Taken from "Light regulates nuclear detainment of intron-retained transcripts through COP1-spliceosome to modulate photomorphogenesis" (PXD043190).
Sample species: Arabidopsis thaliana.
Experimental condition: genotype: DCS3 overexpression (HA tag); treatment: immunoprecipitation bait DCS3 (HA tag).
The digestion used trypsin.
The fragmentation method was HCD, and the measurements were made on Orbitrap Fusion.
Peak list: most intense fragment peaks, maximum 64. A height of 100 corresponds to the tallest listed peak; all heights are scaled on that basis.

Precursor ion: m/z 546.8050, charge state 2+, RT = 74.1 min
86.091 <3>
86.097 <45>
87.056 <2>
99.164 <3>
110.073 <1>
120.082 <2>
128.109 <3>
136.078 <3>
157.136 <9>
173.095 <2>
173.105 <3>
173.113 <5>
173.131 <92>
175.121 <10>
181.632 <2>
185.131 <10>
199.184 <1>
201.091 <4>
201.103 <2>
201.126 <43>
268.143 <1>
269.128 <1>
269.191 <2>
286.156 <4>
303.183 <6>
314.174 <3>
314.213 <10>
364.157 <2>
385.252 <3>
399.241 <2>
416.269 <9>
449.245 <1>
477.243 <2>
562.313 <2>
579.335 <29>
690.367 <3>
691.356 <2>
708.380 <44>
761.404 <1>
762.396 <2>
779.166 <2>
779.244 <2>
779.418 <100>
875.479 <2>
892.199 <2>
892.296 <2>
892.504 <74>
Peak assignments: immonium L/I = 86.10, immonium Y = 136.08, int IA-CO = 157.14, int AE-CO = 173.10, a2 = 173.13, y1 = 175.12, int IA = 185.13, int AE = 201.09, b2 = 201.13, y2-NH3 = 286.16, y2 = 303.18, int IAE = 314.17, b3 = 314.21, int AEY = 364.16, b4 = 385.25, y3-NH3 = 399.24, y3 = 416.27, int IAEY = 477.24, y4-NH3 = 562.31, y4 = 579.34, y5-H2O = 690.37, y5-NH3 = 691.36, y5 = 708.38, y6-H2O = 761.40, y6-NH3 = 762.40, y6 = 779.42, y7-NH3 = 875.48, y7 = 892.50
Best match: SIIAEYLQR (confident, 99%)
Mass error: -1.9 ppm | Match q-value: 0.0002